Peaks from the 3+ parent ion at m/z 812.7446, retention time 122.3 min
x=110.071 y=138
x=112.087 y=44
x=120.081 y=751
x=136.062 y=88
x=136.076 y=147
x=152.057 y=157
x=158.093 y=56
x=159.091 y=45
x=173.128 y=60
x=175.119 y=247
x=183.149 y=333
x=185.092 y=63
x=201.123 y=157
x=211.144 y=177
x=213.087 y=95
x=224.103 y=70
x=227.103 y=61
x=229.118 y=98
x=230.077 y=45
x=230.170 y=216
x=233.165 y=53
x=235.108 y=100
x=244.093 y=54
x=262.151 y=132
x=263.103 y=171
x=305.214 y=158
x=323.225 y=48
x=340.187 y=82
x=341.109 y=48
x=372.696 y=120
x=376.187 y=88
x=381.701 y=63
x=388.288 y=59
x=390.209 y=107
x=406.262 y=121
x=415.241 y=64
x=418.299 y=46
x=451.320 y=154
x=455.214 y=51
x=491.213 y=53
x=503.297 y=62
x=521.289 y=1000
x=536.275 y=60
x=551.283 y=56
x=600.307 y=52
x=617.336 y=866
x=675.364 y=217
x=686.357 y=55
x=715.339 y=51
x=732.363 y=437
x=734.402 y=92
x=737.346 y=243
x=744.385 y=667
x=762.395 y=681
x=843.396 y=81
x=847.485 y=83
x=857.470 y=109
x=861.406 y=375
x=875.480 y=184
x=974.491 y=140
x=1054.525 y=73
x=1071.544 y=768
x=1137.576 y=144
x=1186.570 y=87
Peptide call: [TMTpro]-TDPGSIFDLDPLEDNIQSR
Certainty: confident
Modified residues: a TMTpro tag on the N-terminus | Bond coverage: 16 of 18 | Organism: Homo sapiens | Residues whose order the peaks leave open: P3-G4, F7-D8
Ions assigned: y1+ = 175.12, y2+ = 262.15, y3+ = 390.21, y4+ = 503.30, y5+ = 617.34, y6+ = 732.36, y7+ = 861.41, y8+ = 974.49, y9+ = 1071.54, y9++ = 536.28, y10+ = 1186.57, b1+ = 406.26, b2+ = 521.29, b4+ = 675.36, b5+ = 762.40, b6+ = 875.48, b8+ = 1137.58, y1-NH3+ = 158.09, y5-NH3+ = 600.31, y6-NH3+ = 715.34, y7-H2O+ = 843.40, y9-NH3+ = 1054.53, b5-H2O+ = 744.39, b6-H2O+ = 857.47, a5+ = 734.40, a6+ = 847.49, internal SI-CO = 173.13, internal PL-CO = 183.15, internal DP-CO = 185.09, internal SI = 201.12, internal PL = 211.14, internal DP = 213.09, internal DL = 229.12, internal DN = 230.08, internal FD-CO = 235.11, internal FD = 263.10, internal PLE = 340.19, internal IFD = 376.19, internal DPLE = 455.21, internal FDLD = 491.21, imm R-NH3 = 112.09, imm F = 120.08, whole tag = 305.21

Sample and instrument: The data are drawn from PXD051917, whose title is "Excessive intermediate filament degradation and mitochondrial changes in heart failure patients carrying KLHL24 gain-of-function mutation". The sample originates from Homo sapiens. Protein digestion was performed with trypsin. Mass spectrometer: Orbitrap Exploris 480. Fragmentation method: HCD.